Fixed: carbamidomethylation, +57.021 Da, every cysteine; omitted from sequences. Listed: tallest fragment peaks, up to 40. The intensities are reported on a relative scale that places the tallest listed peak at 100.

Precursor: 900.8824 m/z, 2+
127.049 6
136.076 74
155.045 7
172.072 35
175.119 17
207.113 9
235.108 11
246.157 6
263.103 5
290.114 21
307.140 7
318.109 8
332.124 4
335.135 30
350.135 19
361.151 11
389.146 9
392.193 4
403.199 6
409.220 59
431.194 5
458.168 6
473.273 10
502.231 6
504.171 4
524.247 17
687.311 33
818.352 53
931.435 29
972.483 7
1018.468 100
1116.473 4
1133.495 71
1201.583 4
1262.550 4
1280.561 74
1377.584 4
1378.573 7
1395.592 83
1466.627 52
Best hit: GNYADFDSLMYDYAR (confidence 0.99)
Chemical formula: C80H109N19O27S | Calculated monoisotopic mass: 1799.7461 Da | Precursor mass error: +2.3 ppm | Intensity explained: 91% | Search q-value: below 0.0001 | From protein: Peptidase M16 (FUT82_13050, A0A0B7GR12)
Matched peaks:
m/z 136.076: Imm-Y
m/z 155.045: b2-NH3
m/z 172.072: b2
m/z 175.119: y1
m/z 207.113: int YA-CO
m/z 235.108: int YA
m/z 246.157: y2
m/z 263.103: int DF
m/z 307.140: a3
m/z 318.109: b3-NH3
m/z 335.135: b3
m/z 350.135: int YAD
m/z 389.146: b4-NH3
m/z 392.193: y3-NH3
m/z 409.220: y3
m/z 504.171: b5-NH3
m/z 524.247: y4
m/z 687.311: y5
m/z 818.352: y6
m/z 931.435: y7
m/z 1018.468: y8
m/z 1116.473: y9-NH3
m/z 1133.495: y9
m/z 1262.550: y10-H2O
m/z 1280.561: y10
m/z 1377.584: y11-H2O
m/z 1378.573: y11-NH3
m/z 1395.592: y11
m/z 1466.627: y12

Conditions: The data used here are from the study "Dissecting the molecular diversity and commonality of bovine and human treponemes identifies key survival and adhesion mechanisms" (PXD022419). Sample details: organism: Treponema phagedenis; material: cell pellet. The protein sample was treated with trypsin for digestion. The measurements were made on Q Exactive.